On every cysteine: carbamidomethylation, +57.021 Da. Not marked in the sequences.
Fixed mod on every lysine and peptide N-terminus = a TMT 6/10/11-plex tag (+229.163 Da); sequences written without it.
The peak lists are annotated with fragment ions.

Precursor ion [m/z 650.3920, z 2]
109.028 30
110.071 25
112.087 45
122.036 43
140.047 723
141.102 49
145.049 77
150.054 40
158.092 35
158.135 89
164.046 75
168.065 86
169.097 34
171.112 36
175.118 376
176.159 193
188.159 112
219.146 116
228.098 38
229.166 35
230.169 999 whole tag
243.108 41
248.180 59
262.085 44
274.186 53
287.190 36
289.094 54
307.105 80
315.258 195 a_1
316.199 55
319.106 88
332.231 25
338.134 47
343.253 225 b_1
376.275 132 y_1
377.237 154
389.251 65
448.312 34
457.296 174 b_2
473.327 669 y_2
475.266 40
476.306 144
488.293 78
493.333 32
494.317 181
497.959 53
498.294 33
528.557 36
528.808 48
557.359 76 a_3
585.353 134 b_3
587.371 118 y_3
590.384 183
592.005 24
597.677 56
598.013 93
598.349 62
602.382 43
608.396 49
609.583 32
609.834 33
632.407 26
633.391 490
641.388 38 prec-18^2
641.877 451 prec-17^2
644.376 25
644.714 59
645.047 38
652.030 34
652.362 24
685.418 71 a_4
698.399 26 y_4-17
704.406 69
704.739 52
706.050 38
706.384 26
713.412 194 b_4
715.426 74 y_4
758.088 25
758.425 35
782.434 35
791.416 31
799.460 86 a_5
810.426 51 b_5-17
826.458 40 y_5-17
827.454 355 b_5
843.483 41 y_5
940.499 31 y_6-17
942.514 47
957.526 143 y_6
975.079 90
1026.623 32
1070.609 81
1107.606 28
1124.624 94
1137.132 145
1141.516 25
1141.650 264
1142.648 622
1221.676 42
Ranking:
1) LNQQNPK, probability 0.99
Modifications: only the fixed ones
Intensity explained: 39%
Protein match: RNA helicase aquarius (NEMVEDRAFT_v1g172247, A7SMW5)
Location: 738-744
Species: Nematostella vectensis

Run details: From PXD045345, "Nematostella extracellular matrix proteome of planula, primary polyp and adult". Species: Nematostella vectensis. The sample: material: decellularized mesoglea (extracellular matrix). The digest was prepared with trypsin. Instrument used: Q Exactive.